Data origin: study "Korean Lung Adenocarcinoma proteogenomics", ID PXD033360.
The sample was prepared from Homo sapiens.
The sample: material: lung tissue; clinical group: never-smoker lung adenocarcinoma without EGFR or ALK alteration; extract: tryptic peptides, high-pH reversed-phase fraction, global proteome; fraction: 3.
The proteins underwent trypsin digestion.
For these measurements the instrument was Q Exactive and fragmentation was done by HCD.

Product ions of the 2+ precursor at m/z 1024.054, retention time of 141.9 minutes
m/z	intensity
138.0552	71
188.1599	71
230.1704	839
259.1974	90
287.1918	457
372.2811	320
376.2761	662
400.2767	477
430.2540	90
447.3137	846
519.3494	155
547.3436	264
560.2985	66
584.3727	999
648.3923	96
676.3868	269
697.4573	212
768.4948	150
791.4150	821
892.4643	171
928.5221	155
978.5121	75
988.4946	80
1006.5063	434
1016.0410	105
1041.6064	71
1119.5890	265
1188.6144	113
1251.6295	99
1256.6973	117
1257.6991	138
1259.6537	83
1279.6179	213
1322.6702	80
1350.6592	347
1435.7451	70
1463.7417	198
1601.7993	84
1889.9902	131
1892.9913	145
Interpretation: (tmt)-GLFEDTNLC(cam)AIHAK(tmt)
Est. probability: 99%
Modifications: a TMT 6/10/11-plex tag on the N-terminus, carbamidomethylation on C9 and a TMT 6/10/11-plex tag on K14 | Monoisotopic mass: 2046.0974 Da | Intensity explained: 91% | Backbone bonds with an ion: 13 of 13 | Neutral mass: 2046.093 Da
Interpreted peaks: 376.2761 = y1, 447.3137 = y2, 584.3727 = y3, 697.4573 = y4, 768.4948 = y5, 928.5221 = y6, 1041.6064 = y7, 1256.6973 = y9, 287.1918 = b1, 400.2767 = b2, 547.3436 = b3, 676.3868 = b4, 791.4150 = b5, 892.4643 = b6, 1006.5063 = b7, 1119.5890 = b8, 1279.6179 = b9, 1350.6592 = b10, 1463.7417 = b11, 988.4946 = b7-H2O, 259.1974 = a1, 372.2811 = a2, 519.3494 = a3, 648.3923 = a4, 978.5121 = a7, 1251.6295 = a9, 1322.6702 = a10, 1435.7451 = a11, 230.1704 = cleaved tag, 1257.6991 = y9+i